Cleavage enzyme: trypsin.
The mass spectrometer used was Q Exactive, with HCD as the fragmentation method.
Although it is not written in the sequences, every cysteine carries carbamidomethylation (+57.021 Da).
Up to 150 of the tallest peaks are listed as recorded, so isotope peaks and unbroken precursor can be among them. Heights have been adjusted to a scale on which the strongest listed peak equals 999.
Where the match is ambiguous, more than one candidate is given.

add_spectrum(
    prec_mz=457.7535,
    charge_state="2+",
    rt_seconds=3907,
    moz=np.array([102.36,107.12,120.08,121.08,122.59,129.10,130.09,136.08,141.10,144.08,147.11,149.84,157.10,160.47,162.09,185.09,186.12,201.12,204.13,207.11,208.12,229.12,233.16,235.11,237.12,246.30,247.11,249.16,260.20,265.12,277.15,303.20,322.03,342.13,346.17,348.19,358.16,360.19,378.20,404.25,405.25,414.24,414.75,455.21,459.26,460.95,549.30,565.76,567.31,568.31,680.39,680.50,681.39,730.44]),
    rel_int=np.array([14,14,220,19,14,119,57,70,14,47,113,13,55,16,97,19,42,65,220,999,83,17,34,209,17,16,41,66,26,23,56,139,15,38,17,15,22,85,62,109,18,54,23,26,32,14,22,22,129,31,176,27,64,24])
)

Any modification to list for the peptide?
No, nothing to report.

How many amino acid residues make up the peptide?
Number of residues: 8.

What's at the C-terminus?
Lysine, i.e. K.

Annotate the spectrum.
y1: 147.11
y2: 204.13
y3: 303.20
y4: 404.25
y5: 567.31
y6: 680.39
b2: 235.11
b3: 348.19
y1-H2O: 129.10
y1-NH3: 130.09
y2-H2O: 186.12
y5-H2O: 549.30
a2: 207.11
internal-VG: 157.10
internal-TV: 201.12
internal-YT-CO: 237.12
internal-YT-H2O: 247.11
internal-LY-CO: 249.16
internal-YT: 265.12
internal-LY: 277.15
internal-LYT-H2O: 360.19
internal-LYT: 378.20
immonium F: 120.08
immonium Y: 136.08
immonium F isotope: 121.08
a2 isotope: 208.12
y4 isotope: 405.25
y6 isotope: 681.39

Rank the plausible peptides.
SFLYTVGK
Reliability: very high

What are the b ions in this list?
b2 and b3.